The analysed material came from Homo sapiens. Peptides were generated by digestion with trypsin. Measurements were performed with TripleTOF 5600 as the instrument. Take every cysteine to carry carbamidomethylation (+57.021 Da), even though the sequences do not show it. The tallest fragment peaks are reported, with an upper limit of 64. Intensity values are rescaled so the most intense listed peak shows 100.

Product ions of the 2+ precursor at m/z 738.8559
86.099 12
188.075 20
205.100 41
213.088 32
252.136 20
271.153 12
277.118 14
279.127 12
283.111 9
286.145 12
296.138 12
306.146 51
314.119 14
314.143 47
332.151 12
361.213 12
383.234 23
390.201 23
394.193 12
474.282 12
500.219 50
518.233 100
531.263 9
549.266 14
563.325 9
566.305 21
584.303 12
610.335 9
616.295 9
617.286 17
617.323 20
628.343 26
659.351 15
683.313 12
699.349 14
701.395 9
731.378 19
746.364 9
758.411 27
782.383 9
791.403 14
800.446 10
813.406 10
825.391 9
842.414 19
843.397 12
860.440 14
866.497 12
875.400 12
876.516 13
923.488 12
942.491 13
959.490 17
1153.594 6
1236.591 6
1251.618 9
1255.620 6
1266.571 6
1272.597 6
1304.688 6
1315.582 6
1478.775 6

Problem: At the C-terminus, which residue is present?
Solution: Tryptophan [W].

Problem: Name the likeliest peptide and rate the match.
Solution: NSPATLFEVPDTW
ID confidence: 99%

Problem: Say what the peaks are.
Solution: 205.100 -> y1 | 306.146 -> y2 | 518.233 -> y4 | 617.286 -> y5 | 584.303 -> b6 | 731.378 -> b7 | 959.490 -> b9 | 1272.597 -> b12 | 500.219 -> y4-H2O | 875.400 -> y7-H2O | 566.305 -> b6-H2O | 842.414 -> b8-H2O | 843.397 -> b8-NH3 | 383.234 -> int(PATL) | 86.099 -> L/I immonium